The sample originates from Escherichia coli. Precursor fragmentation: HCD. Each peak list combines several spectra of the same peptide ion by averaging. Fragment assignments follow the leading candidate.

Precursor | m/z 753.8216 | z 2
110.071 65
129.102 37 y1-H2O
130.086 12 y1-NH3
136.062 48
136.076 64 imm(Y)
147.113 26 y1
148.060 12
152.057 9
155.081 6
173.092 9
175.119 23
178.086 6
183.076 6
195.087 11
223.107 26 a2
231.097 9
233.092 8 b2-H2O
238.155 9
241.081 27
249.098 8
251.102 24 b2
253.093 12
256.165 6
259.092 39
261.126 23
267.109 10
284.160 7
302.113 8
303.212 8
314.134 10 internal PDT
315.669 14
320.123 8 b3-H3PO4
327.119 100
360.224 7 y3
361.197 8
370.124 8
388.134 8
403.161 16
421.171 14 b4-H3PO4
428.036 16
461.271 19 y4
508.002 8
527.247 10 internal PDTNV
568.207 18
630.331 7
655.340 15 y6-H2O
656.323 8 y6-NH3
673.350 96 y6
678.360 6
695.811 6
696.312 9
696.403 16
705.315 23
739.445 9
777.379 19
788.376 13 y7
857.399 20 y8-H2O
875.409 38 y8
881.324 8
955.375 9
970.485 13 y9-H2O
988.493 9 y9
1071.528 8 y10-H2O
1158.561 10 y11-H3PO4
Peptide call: YSS[Phospho]TISDPDTNVK (45%); YSST[Phospho]ISDPDTNVK (35%); YSSTIS[Phospho]DPDTNVK (15%)
The peaks do not settle the modification site.
From protein: 2-oxoglutarate dehydrogenase E1 component (sucA, P0AFG3)
Location: 76-88